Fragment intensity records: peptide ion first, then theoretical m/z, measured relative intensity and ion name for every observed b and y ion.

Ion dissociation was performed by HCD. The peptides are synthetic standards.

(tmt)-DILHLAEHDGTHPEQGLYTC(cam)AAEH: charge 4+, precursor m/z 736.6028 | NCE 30
[156.0768, 1.000] <y1+>|[285.1194, 0.220] <y2+>|[345.1971, 0.090] <b1+>|[354.7157, 0.940] <b4++>|[356.1565, 0.190] <y3+>
[411.2578, 0.340] <b5++>|[427.1936, 0.090] <y4+>|[446.7763, 0.260] <b6++>|[458.2812, 0.160] <b2+>|[511.2976, 0.220] <b7++>
[523.6055, 0.090] <b12+++>|[571.3653, 0.620] <b3+>|[575.2533, 0.020] <y10++>|[579.8271, 0.090] <b8++>|[587.2242, 0.120] <y5+>
[598.9706, 0.250] <b14+++>|[637.3406, 0.280] <b9++>|[641.6568, 0.190] <b15+++>|[660.6639, 0.560] <b16+++>|[665.8513, 0.110] <b10++>
[688.3010, 0.480] <y12++>|[698.3586, 0.370] <b17+++>|[708.4242, 0.280] <b4+>|[716.3751, 0.200] <b11++>|[745.9957, 0.070] <y20+++>
[752.7131, 0.160] <b18+++>|[784.9046, 0.530] <b12++>|[786.3956, 0.150] <b19+++>|[821.5082, 0.090] <b5+>|[833.4310, 0.100] <b13++>
[835.8650, 0.070] <y15++>|[839.7392, 0.080] <b20+++>|[851.3352, 0.230] <y7+>|[863.4182, 0.090] <b21+++>|[887.0972, 0.060] <b22+++>
[892.5453, 0.070] <b6+>|[893.3785, 0.050] <y16++>|[897.9523, 0.090] <b14++>|[930.1115, 0.060] <b23+++>|[961.9080, 0.100] <y17++>
[964.4193, 0.030] <y8+>|[990.4922, 0.040] <b16++>|[1026.4292, 0.050] <y18++>|[1047.0343, 0.100] <b17++>|[1061.9478, 0.100] <y19++>
[1118.4899, 0.040] <y20++>|[1128.5659, 0.040] <b18++>|[1149.4994, 0.060] <y10+>|[1278.5419, 0.030] <y11+>|[1375.5947, 0.070] <y12+>

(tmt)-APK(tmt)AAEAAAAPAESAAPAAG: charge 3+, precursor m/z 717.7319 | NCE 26
[147.0764, 0.010] <y2+>|[218.1135, 0.020] <y3+>|[301.2073, 0.020] <b1+>|[315.1663, 0.710] <y4+>|[386.2034, 0.060] <y5+>
[513.8210, 0.010] <b6++>|[549.3396, 0.010] <b7++>|[584.8582, 0.040] <b8++>|[620.3767, 0.120] <b9++>|[655.8953, 0.780] <b10++>
[704.4216, 0.020] <b11++>|[739.9402, 0.090] <b12++>|[804.4615, 0.180] <b13++>|[847.9775, 0.120] <b14++>|[883.4961, 0.300] <b15++>
[919.0146, 1.000] <b16++>|[1239.7461, 0.020] <b9+>|[1310.7832, 0.070] <b10+>

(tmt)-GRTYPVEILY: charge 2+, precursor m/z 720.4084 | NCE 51
[182.0812, 0.297] <y1+>|[287.1917, 0.270] <b1+>|[295.1652, 0.108] <y2+>|[402.7319, 1.000] <b5++>|[443.2928, 0.432] <b2+>
[452.2661, 0.324] <b6++>|[516.7874, 0.189] <b7++>|[544.3405, 0.189] <b3+>|[707.4038, 0.297] <b4+>|[804.4565, 0.270] <b5+>
[903.5250, 0.216] <b6+>|[1032.5675, 0.162] <b7+>

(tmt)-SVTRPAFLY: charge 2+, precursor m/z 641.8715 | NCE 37
[182.0812, 0.406] <y1+>|[295.1652, 0.378] <y2+>|[317.2022, 0.514] <b1+>|[337.2133, 0.297] <b4++>|[385.7397, 0.054] <b5++>
[416.2707, 1.000] <b2+>|[421.2583, 0.243] <b6++>|[442.2336, 0.108] <y3+>|[494.7925, 0.622] <b7++>|[517.3184, 0.567] <b3+>
[551.3345, 0.459] <b8++>|[610.3235, 0.378] <y5+>|[673.4194, 0.189] <b4+>|[766.4246, 0.108] <y6+>|[841.5093, 0.108] <b6+>
[867.4723, 0.297] <y7+>|[966.5407, 0.567] <y8+>|[988.5778, 0.189] <b7+>

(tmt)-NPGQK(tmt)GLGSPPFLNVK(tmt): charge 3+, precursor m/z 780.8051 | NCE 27
[344.2131, 0.380] <b1+>|[376.2757, 0.170] <y1+>|[473.7998, 0.030] <y6++>|[475.3441, 0.070] <y2+>|[492.3055, 0.100] <b5++>
[498.2874, 0.010] <b3+>|[520.8163, 0.050] <b6++>|[522.3262, 1.000] <y7++>|[565.8422, 0.020] <y8++>|[577.3583, 0.280] <b7++>
[589.3871, 0.130] <y3+>|[605.8691, 0.180] <b8++>|[626.3459, 0.030] <b4+>|[649.3851, 0.980] <b9++>|[697.9114, 0.050] <b10++>
[702.4711, 0.090] <y4+>|[819.9720, 0.120] <b12++>|[849.5396, 0.030] <y5+>|[858.0346, 0.040] <y12++>|[876.5141, 0.100] <b13++>
[922.0639, 0.020] <y13++>|[933.5355, 0.080] <b14++>|[946.5923, 0.120] <y6+>|[950.5746, 0.020] <y14++>|[983.0698, 0.060] <b15++>
[999.1010, 0.300] <y15++>|[1043.6451, 0.220] <y7+>|[1130.6771, 0.030] <y8+>|[1187.6986, 0.050] <y9+>|[1210.7308, 0.020] <b8+>
[1297.7628, 0.110] <b9+>|[1357.8041, 0.020] <y11+>

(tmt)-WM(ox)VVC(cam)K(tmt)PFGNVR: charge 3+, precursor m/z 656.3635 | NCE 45
[175.1190, 1.000] <y1+>|[274.1874, 0.140] <y2+>|[416.2495, 0.500] <b1+>|[445.2518, 0.180] <y4+>|[523.8190, 0.190] <y7++>
[563.2849, 0.150] <b2+>|[592.3202, 0.110] <y5+>|[603.8344, 0.100] <y8++>|[653.3686, 0.070] <y9++>|[662.3533, 0.060] <b3+>
[689.3729, 0.770] <y6+>|[702.9028, 0.040] <y10++>|[761.4218, 0.030] <b4+>|[1046.6309, 0.090] <y7+>|[1206.6615, 0.140] <y8+>
[1305.7299, 0.150] <y9+>|[1404.7983, 0.050] <y10+>

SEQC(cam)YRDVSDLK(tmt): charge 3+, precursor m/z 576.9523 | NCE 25
[217.0819, 0.260] <b2+>|[245.1835, 0.050] <y2++>|[345.1405, 0.060] <b3+>|[346.2130, 0.030] <y4++>|[376.2757, 0.510] <y1+>
[412.6714, 0.020] <b6++>|[470.1849, 0.120] <b7++>|[489.3598, 0.270] <y2+>|[505.1711, 0.050] <b4+>|[519.7191, 0.090] <b8++>
[531.3113, 0.110] <y7++>|[563.2351, 0.060] <b9++>|[604.3867, 0.260] <y3+>|[612.8429, 0.240] <y8++>|[620.7486, 0.140] <b10++>
[691.4188, 0.440] <y4+>|[692.8583, 0.620] <y9++>|[756.8875, 1.000] <y10++>|[821.4088, 0.030] <y11++>|[824.3356, 0.030] <b6+>
[905.5141, 0.020] <y6+>|[939.3625, 0.150] <b7+>|[1038.4309, 0.100] <b8+>|[1125.4629, 0.030] <b9+>|[1240.4899, 0.100] <b10+>

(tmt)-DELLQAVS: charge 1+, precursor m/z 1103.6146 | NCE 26
[345.1971, 0.060] <b1+>|[474.2397, 0.140] <b2+>|[587.3238, 0.330] <b3+>|[700.4079, 0.550] <b4+>|[828.4664, 0.720] <b5+>
[899.5035, 0.930] <b6+>|[998.5720, 1.000] <b7+>

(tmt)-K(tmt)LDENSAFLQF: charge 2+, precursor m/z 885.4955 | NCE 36
[166.0863, 0.030] <y1+>|[294.1448, 0.040] <y2+>|[529.8160, 0.160] <b5++>|[573.3320, 0.630] <b6++>|[587.4281, 0.080] <b1+>
[608.8505, 1.000] <b7++>|[682.3847, 0.590] <b8++>|[700.5121, 0.030] <b2+>|[738.9268, 0.110] <b9++>|[802.9561, 0.040] <b10++>
[815.5391, 0.110] <b3+>|[944.5817, 0.040] <b4+>|[1058.6246, 0.080] <b5+>|[1145.6566, 0.090] <b6+>|[1216.6937, 0.160] <b7+>
[1363.7622, 0.140] <b8+>|[1476.8462, 0.030] <b9+>

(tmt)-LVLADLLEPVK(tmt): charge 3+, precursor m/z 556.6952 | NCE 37
[286.7021, 0.260] <y3++>|[343.2543, 0.300] <b1+>|[376.2757, 0.660] <y1+>|[442.3227, 0.460] <b2+>|[475.3441, 0.250] <y2+>
[555.4067, 0.160] <b3+>|[572.3969, 0.900] <y3+>|[626.4438, 0.120] <b4+>|[701.4395, 0.130] <y4+>|[741.4708, 1.000] <b5+>
[854.5549, 0.500] <b6+>|[967.6389, 0.120] <b7+>|[1096.6815, 0.040] <b8+>

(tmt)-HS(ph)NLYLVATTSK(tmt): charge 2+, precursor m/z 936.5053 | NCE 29
[367.2291, 0.830] <b1+>|[376.2757, 0.690] <y1+>|[463.3078, 0.370] <y2+>|[534.2275, 0.080] <b2+>|[564.3555, 0.320] <y3+>
[665.4031, 0.530] <y4+>|[736.4402, 1.000] <y5+>|[761.3545, 0.220] <b4+>|[835.5087, 0.630] <y6+>|[924.4178, 0.230] <b5+>
[948.5927, 0.560] <y7+>|[1037.5018, 0.170] <b6+>|[1111.6560, 0.550] <y8+>|[1136.5703, 0.180] <b7+>|[1207.6074, 0.100] <b8+>
[1224.7401, 0.160] <y9+>|[1338.7831, 0.330] <y10+>|[1505.7814, 0.100] <y11+>